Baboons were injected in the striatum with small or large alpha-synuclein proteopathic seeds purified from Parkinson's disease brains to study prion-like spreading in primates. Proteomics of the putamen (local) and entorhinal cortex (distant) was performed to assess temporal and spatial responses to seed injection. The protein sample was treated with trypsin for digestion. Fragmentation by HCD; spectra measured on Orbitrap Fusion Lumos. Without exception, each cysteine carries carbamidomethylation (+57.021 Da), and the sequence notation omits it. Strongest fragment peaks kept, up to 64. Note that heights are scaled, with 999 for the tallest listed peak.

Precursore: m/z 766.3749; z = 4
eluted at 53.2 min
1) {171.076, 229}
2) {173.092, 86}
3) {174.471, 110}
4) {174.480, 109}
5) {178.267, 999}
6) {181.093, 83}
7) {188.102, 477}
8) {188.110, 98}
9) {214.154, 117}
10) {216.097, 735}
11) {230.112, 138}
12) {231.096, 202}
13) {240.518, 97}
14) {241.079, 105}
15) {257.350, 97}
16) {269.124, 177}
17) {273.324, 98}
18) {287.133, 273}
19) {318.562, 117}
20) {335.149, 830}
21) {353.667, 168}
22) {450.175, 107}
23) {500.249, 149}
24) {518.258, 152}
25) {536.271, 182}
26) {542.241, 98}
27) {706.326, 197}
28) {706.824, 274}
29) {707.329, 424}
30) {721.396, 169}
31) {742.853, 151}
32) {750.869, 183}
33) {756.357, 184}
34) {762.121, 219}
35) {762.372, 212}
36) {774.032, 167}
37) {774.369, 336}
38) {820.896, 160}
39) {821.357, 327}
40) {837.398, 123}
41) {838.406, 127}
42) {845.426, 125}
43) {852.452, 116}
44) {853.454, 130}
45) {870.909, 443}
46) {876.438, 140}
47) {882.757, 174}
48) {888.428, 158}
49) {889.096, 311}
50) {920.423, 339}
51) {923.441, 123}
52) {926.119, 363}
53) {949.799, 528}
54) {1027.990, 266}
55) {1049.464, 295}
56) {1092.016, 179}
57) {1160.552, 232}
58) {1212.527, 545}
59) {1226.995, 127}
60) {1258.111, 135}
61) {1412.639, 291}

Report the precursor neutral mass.
Applying (m/z − 1.00728) × 4 yields 3061.470 Da.

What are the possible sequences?
#1 NTALETLHQNSITQVSIYEVDKQDCR, almost certain

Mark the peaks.
  335.149 y2
  450.175 y3
  706.326 y5
  353.667 y5²⁺
  821.357 y6
  920.423 y7
  1049.464 y8
  1212.527 y9
  1412.639 y11
  706.824 y11²⁺
  756.357 y12²⁺
  870.909 y14²⁺
  1027.990 y17²⁺
  1092.016 y18²⁺
  1160.552 y19²⁺
  774.032 y19³⁺
  888.428 y22³⁺
  926.119 y23³⁺
  949.799 y24³⁺
  216.097 b2
  287.133 b3
  269.124 b3-H2O
  188.102 a2
  762.121 p-NH3⁴⁺
  173.092 int TA
  230.112 int TQ
  231.096 int ET
  707.329 y11²⁺ iso1
  762.372 p-NH3⁴⁺ iso1
  774.369 y19³⁺ iso1